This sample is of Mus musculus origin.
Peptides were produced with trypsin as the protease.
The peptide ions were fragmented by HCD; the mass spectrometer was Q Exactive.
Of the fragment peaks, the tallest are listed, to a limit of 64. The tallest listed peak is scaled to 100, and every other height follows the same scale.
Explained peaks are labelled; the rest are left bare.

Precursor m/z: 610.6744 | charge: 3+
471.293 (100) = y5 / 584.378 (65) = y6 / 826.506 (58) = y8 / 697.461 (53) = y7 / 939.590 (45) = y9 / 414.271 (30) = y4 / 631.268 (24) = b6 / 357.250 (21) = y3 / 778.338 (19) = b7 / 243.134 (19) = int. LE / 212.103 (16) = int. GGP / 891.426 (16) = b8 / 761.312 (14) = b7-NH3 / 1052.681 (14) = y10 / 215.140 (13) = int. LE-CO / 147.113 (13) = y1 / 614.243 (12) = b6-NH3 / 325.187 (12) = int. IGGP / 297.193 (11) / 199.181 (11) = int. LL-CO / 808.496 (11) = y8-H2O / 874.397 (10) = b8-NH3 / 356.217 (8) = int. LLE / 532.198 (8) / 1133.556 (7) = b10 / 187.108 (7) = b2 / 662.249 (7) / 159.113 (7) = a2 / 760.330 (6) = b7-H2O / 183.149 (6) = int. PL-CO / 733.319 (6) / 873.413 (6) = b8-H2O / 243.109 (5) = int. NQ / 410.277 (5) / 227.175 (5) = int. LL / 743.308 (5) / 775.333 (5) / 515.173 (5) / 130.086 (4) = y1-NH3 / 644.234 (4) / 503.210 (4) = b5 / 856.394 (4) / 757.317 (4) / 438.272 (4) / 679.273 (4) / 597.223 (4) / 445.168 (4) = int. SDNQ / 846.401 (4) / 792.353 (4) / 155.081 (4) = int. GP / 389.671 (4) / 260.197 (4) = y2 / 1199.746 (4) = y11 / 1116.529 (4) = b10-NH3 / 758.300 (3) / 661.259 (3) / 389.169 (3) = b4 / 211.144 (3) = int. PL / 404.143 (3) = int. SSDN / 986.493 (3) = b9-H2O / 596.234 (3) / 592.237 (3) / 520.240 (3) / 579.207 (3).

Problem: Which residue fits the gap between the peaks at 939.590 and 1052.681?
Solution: The spacing of 113.091 matches leucine or isoleucine (L/I), whose residue mass is 113.084.

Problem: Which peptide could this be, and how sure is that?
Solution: VSSDNQFLLELIGGPLK (0.99)

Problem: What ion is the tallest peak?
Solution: The peak at m/z 471.293 belongs to y5, i.e. the last 5 residues (GGPLK), charge 1+.

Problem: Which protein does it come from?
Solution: Thrombospondin-2 (Thbs2, Q03350), residues 297 to 313.

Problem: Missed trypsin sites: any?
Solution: None were missed.

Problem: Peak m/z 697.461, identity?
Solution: The peak at m/z 697.461 is the ion y7, which here means the last 7 residues (LIGGPLK), charge 1+.